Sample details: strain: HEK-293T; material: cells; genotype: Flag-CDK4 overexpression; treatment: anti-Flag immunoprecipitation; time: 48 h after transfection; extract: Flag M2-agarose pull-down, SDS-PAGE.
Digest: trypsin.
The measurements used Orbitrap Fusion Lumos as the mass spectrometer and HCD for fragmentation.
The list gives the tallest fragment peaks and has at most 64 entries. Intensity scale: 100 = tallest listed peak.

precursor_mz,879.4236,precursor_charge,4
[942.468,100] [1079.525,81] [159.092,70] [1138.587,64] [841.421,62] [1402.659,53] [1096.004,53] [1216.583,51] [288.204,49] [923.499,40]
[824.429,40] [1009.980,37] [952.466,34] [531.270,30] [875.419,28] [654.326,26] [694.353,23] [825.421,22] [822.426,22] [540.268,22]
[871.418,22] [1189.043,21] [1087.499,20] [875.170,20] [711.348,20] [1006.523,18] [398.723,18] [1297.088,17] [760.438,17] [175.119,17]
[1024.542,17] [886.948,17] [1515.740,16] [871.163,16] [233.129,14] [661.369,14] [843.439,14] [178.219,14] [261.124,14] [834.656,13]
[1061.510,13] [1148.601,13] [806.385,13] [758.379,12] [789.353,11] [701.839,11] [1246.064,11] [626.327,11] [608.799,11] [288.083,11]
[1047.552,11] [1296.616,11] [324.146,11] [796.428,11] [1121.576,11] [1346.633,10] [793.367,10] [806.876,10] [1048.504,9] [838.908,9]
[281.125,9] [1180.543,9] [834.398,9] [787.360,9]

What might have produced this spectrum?
YPIEHGIITNWD[Carbamidomethyl]DMEKIWHHTFYNELR (prob. 85%)

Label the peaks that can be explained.
W immonium 159.092
y1 175.119
a2 233.129
b2 261.124
D[Carbamidomethyl]D internal 288.083
y2 288.204
WH internal 324.146
y8++ 540.268
y9++ 608.799
b11-NH3++ 654.326
y5 694.353
y10++ 701.839
y11++ 758.379
y12++ 822.426
y6 841.421
parent-NH3++++ 875.170
parent-NH3++++ isotope 875.419
y13++ 886.948
b8 923.499
y7 942.468
y14++ 952.466
y15++ 1009.980
b9 1024.542
b17-NH3++ 1048.504
y8-H2O 1061.510
y8 1079.525
y16-NH3++ 1087.499
y16++ 1096.004
b10 1138.587
y17-NH3++ 1180.543
y17++ 1189.043
y9 1216.583
y18++ 1246.064
y10 1402.659
y11 1515.740